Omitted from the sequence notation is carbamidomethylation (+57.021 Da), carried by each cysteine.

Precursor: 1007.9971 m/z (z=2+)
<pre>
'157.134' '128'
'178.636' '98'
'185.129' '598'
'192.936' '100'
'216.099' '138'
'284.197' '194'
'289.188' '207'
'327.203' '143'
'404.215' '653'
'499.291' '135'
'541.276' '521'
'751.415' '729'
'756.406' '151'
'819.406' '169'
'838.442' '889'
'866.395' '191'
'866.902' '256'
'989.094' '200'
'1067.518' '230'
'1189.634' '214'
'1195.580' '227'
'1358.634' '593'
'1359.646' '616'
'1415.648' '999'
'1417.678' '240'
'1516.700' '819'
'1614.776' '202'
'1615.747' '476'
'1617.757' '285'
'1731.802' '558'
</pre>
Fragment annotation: 289.188 -> y(3), 404.215 -> y(4), 541.276 -> y(5), 751.415 -> y(7), 838.442 -> y(8), 1067.518 -> y(10), 1195.580 -> y(11), 1358.634 -> y(12), 1415.648 -> y(13), 1516.700 -> y(14), 1617.757 -> y(15), 1731.802 -> y(16), 866.395 -> y(16)(2+), 185.129 -> b(2), 284.197 -> b(3), 499.291 -> b(5), 157.134 -> a(2), 216.099 -> internal NT, 327.203 -> internal LVN, 866.902 -> y(16)(2+)+i, 1359.646 -> y(12)+i
Putative IDs: {"ALVNTTGYQNDSPLHDAAK": "very strong, 99%"}
Bond coverage: 13 of 18; Residues whose order the peaks leave open: A1-L2, N10-D11, P13-L14, A17-K19

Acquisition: Sample species: Homo sapiens. Conditions of this sample: strain: U2OS; treatment: hydroxyurea; time: 24 h; extract: His10-SUMO-2 conjugate purification (denaturing). Proteolysis: trypsin. The experiment used HCD for fragmentation.